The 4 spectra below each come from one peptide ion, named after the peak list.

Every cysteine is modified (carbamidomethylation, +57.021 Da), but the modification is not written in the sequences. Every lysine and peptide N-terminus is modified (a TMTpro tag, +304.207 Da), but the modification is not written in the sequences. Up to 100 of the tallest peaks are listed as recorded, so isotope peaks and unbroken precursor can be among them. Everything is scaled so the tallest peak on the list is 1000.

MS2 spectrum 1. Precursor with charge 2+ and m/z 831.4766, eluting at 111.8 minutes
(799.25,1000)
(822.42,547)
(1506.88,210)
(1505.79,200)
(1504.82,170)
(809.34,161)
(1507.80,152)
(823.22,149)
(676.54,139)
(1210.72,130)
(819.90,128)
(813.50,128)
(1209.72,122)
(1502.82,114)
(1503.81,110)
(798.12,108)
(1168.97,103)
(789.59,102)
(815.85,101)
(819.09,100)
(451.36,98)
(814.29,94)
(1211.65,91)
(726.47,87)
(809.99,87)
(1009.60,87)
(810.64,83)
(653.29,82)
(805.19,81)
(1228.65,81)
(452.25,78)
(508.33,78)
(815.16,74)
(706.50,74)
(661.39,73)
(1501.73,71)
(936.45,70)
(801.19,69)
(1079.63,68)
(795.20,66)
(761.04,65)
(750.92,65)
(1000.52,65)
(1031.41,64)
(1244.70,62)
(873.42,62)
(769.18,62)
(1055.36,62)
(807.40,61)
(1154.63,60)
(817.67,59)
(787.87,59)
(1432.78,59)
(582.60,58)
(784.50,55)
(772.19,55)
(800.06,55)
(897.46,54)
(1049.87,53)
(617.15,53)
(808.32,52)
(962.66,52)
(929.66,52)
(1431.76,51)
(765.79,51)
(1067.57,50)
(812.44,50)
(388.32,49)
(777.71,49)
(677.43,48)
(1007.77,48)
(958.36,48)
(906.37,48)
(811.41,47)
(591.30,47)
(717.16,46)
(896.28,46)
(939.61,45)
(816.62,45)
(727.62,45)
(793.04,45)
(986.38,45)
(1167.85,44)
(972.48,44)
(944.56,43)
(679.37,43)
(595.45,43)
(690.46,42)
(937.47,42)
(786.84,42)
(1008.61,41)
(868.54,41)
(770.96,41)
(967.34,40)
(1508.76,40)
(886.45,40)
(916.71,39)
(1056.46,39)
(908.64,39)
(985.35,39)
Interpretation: ASQVVFMSGK
Probability correct: 90%
Chemical formula: C62[13C]14H126N14[15N]4O20S
Error: -4.9 ppm
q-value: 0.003
Stretches of unproven order: A1-Q3
Fragment annotation: y1 = 451.36; y2 = 508.33; b3 = 591.30; y3 = 595.45; b4 = 690.46; y4 = 726.47; y4 isotope = 727.62; b5 = 789.59; precursor-H2O^2 = 822.42; y5 = 873.42; b6 = 936.45; b6 isotope = 937.47; y6 = 972.48; b7 = 1067.57; b8 = 1154.63

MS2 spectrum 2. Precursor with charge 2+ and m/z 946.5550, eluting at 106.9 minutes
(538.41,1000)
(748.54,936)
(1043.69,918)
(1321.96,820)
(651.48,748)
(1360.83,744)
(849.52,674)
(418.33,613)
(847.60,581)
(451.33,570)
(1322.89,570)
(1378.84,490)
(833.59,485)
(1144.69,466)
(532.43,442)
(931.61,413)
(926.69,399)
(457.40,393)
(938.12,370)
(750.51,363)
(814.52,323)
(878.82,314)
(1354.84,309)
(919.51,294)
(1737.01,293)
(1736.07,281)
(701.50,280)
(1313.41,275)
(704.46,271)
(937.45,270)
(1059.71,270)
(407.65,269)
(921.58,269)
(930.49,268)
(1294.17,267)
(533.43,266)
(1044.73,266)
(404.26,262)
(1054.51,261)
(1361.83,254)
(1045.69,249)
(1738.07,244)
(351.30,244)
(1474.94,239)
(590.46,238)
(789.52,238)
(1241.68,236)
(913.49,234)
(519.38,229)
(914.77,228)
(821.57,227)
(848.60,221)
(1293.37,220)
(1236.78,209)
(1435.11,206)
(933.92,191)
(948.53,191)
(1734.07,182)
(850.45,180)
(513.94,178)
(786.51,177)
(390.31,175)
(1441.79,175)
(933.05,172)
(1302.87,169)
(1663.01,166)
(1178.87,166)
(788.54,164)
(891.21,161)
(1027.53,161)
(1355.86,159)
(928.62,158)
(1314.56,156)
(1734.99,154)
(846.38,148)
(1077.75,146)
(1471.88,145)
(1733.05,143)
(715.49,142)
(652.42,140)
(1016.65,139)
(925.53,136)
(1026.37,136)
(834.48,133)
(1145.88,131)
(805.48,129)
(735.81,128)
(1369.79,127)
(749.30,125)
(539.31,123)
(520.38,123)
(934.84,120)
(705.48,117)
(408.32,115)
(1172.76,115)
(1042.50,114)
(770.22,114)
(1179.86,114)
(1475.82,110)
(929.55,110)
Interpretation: ITANEDPPVISK
Probability correct: 98%
Chemical formula: C72[13C]14H144N16[15N]4O26
Error: +2.3 ppm
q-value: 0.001
Stretches of unproven order: D6-P7
Fragment annotation: a1 = 390.31; b1 = 418.33; y1 = 451.33; b2 = 519.38; y2 = 538.41; y2 isotope = 539.31; b3 = 590.46; y3 = 651.48; y3 isotope = 652.42; b4 = 704.46; b4 isotope = 705.48; y4 = 750.51; a5 = 805.48; b5 = 833.59; b5 isotope = 834.48; y5 = 847.60; y5 isotope = 848.60; b6-H2O = 930.49; precursor-H2O^2 = 937.45; b7-H2O = 1027.53; y7 = 1059.71; b9 = 1241.68; y9 = 1302.87; b10 = 1354.84; b10 isotope = 1355.86; b11 = 1441.79; y11 = 1474.94; y11 isotope = 1475.82

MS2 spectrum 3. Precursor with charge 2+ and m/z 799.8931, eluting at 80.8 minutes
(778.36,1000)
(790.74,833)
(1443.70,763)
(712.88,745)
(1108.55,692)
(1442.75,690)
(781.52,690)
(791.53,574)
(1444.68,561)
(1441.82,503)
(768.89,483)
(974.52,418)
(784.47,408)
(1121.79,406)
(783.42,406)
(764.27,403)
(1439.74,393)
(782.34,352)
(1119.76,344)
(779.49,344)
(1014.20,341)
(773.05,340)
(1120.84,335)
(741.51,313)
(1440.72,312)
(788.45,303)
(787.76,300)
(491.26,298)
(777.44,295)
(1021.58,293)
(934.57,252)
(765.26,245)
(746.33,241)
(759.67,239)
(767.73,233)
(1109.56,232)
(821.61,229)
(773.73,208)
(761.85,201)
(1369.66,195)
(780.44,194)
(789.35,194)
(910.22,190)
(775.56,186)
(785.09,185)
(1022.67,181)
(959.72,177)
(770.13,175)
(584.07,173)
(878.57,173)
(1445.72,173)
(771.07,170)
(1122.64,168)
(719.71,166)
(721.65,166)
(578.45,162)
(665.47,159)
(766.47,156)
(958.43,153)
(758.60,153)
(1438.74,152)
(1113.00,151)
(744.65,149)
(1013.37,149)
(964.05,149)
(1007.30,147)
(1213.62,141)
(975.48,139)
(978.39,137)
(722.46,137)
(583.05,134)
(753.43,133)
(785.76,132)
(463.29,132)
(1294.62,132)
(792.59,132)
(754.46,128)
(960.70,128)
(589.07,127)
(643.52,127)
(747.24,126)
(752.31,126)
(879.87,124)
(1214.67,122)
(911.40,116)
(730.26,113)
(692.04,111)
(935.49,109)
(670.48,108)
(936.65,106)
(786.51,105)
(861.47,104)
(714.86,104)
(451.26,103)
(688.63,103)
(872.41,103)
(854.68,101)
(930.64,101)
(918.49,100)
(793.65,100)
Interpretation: WSSGVGGSGGGSSGR
Probability correct: 99%
Chemical formula: C59[13C]7H104N20[15N]2O24
Error: -3.3 ppm
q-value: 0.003
Stretches of unproven order: G4-V5, G7-R15
Fragment annotation: y5 or a1 = 463.29; b1 = 491.26; b2 = 578.45; b3 = 665.47; y10 = 778.36; y10 isotope = 779.49; precursor-H2O^2 = 790.74; b5 = 821.61; b6 = 878.57; y12 = 934.57; y13 = 1021.58; y14 = 1108.55; y14 isotope = 1109.56

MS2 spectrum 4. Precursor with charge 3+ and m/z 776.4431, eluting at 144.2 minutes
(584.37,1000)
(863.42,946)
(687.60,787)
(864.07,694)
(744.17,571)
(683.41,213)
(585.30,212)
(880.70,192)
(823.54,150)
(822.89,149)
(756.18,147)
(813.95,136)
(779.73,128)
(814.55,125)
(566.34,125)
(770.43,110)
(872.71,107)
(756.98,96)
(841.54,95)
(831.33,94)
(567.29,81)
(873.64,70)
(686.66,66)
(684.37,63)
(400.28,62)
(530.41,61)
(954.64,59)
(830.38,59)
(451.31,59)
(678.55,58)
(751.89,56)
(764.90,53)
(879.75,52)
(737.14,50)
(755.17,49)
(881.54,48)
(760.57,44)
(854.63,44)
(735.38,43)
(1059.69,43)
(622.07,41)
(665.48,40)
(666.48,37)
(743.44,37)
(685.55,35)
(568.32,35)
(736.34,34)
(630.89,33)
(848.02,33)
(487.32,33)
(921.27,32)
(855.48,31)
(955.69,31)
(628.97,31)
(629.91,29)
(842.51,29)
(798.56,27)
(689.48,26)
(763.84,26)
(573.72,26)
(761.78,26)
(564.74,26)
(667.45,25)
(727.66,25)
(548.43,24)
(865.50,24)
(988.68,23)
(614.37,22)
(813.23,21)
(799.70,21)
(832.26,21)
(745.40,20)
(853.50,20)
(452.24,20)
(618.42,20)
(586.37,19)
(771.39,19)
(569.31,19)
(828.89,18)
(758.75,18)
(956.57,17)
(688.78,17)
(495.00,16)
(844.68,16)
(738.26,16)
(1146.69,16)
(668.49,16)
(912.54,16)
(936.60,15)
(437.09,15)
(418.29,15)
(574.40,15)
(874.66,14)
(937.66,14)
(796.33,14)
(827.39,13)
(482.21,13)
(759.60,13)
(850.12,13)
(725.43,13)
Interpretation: ITVAALDASNLLASVPSPQR
Probability correct: 99%
Chemical formula: C96[13C]7H176N26[15N]2O32
Error: -4.6 ppm
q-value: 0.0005
Stretches of unproven order: I1-A4, L6-D7, S9-L11, P18-R20
Fragment annotation: y3 = 400.28; y4 = 487.32; y5-H2O = 566.34; y5 = 584.37; y5 isotope = 585.30; y6 = 683.41; y6 isotope = 684.37; b11^2 = 687.60; b4 = 689.48; b12^2 = 744.17; b5 = 760.57; y7 = 770.43; y7 isotope = 771.39; b13^2 = 779.73; b14-H2O^2 = 813.95; b14^2 = 822.89; y8 = 841.54; y8 isotope = 842.51; b15-H2O^2 = 863.42; b15^2 = 872.71; y9 = 954.64; b7 = 988.68; b8 = 1059.69

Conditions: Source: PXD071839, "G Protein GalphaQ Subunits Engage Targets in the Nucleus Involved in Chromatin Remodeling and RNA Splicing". organism=Homo sapiens. Enzymatic digestion was performed using trypsin. MS/MS on Orbitrap Fusion, fragmentation by CID. MS2 resolution: low (0.5 m/z tolerance).